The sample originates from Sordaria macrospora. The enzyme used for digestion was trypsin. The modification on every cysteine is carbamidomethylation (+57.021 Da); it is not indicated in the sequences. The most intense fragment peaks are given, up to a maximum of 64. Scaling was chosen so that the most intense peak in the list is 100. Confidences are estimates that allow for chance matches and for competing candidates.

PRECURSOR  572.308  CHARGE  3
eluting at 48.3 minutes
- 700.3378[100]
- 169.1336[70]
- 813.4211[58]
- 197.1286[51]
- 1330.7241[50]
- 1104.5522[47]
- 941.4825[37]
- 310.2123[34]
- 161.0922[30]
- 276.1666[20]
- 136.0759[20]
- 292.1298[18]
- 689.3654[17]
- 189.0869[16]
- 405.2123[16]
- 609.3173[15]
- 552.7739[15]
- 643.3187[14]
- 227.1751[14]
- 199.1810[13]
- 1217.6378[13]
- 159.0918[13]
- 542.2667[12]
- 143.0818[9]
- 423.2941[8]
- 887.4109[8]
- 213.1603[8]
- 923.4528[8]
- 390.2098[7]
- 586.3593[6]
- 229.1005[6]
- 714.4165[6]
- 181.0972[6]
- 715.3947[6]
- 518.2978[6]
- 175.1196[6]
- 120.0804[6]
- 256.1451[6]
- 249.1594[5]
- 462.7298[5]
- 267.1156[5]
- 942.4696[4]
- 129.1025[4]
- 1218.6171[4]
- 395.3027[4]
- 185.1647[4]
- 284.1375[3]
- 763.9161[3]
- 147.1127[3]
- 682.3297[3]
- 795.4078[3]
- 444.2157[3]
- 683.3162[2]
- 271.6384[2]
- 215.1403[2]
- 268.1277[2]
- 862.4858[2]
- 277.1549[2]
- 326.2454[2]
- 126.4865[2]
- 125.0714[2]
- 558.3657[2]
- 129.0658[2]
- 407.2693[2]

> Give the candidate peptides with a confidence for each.
TSPVLLYQIGTHETR
Confidence: very high
Runners-up: n/a

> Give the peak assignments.
| m/z | ion |
|---|---|
| 175.1196 | y1 |
| 276.1666 | y2 |
| 405.2123 | y3 |
| 542.2667 | y4 |
| 271.6384 | y4^2 |
| 643.3187 | y5 |
| 700.3378 | y6 |
| 813.4211 | y7 |
| 941.4825 | y8 |
| 1104.5522 | y9 |
| 552.7739 | y9^2 |
| 1217.6378 | y10 |
| 609.3173 | y10^2 |
| 1330.7241 | y11 |
| 715.3947 | y12^2 |
| 763.9161 | y13^2 |
| 189.0869 | b2 |
| 682.3297 | y6-H2O |
| 683.3162 | y6-NH3 |
| 795.4078 | y7-H2O |
| 462.7298 | y8-NH3^2 |
| 268.1277 | b3-H2O |
| 161.0922 | a2 |
| 169.1336 | internal-PV-CO |
| 185.1647 | internal-VL-CO |
| 197.1286 | internal-PV |
| 199.1810 | internal-LL-CO |
| 213.1603 | internal-VL |
| 227.1751 | internal-LL |
| 249.1594 | internal-LY-CO |
| 277.1549 | internal-LY |
| 292.1298 | internal-YQ |
| 310.2123 | internal-PVL |
| 326.2454 | internal-VLL |
| 423.2941 | internal-PVLL |
| 518.2978 | internal-LLYQ |
| 586.3593 | internal-PVLLY |
| 714.4165 | internal-PVLLYQ |
| 136.0759 | Y immonium |